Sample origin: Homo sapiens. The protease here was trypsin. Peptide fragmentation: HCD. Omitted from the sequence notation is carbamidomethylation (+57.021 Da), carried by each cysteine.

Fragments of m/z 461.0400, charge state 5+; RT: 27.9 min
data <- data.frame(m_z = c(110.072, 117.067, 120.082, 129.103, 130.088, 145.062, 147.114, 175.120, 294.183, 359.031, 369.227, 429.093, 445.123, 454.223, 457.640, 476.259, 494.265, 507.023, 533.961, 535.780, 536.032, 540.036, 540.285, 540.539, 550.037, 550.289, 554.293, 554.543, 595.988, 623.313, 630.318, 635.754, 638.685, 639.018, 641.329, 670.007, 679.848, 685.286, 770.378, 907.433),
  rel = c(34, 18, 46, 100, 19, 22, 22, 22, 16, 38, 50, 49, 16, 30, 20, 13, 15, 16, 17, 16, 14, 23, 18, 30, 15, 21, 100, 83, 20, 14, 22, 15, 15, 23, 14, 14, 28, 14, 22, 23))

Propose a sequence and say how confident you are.
SGNEKGELKVSHKHFEEAFK
Confidence in the match: almost certain, 99%

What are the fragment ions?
{"147.11": "y1", "294.18": "y2", "494.27": "y4", "623.31": "y5", "770.38": "y6", "907.43": "y7", "454.22": "y7++", "630.32": "y10++", "679.85": "y11++", "533.96": "y13+++", "595.99": "y15+++", "638.69": "y16+++", "145.06": "b2", "670.01": "b18+++", "129.10": "y1-H2O", "130.09": "y1-NH3", "476.26": "y4-H2O", "685.29": "b7-NH3", "117.07": "a2", "457.64": "p-NH3^5", "550.29": "int(HKHF)", "110.07": "Imm-H", "120.08": "Imm-F", "639.02": "y16+++ isotope"}